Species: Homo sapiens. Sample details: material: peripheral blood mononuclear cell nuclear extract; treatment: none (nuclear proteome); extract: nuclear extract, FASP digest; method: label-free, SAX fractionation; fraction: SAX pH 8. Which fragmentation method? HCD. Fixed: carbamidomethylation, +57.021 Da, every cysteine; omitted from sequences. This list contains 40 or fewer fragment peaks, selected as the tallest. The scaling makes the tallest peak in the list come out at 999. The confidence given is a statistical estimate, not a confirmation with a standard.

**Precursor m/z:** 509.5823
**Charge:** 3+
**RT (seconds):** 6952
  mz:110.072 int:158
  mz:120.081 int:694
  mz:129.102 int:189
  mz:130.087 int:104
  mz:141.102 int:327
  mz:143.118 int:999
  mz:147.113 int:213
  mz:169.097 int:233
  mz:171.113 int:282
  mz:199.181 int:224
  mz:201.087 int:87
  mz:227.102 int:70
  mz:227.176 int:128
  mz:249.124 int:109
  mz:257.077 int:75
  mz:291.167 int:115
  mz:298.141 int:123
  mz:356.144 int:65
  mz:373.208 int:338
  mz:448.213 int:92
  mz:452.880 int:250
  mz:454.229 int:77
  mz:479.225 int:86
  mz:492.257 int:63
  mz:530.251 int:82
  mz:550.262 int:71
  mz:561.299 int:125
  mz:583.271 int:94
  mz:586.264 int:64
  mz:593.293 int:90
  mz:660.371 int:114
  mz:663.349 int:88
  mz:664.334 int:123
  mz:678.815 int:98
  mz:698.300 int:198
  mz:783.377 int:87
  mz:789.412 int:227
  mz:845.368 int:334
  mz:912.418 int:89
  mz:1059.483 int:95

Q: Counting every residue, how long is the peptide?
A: It contains 13 residues.

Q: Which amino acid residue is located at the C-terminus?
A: Lysine (K).

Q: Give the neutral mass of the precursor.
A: 1525.725 Da, where the mass equals 3 times (m/z − 1.00728).

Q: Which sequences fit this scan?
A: AVPAEFECIHPEK (0.99)

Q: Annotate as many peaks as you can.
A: [(143.118, "a2"), (120.081, "F immonium"), (373.208, "y3"), (141.102, "internal-PA-CO"), (171.113, "b2"), (452.880, "y11+++"), (169.097, "internal-PA"), (147.113, "y1"), (129.102, "y1-H2O"), (110.072, "H immonium"), (298.141, "internal-PAE"), (130.087, "y1-NH3"), (678.815, "y11++"), (1059.483, "y8"), (912.418, "y7"), (201.087, "internal-AE"), (783.377, "y6"), (530.251, "y8++"), (227.102, "internal-PE"), (586.264, "y9-NH3++"), (492.257, "y4-H2O")]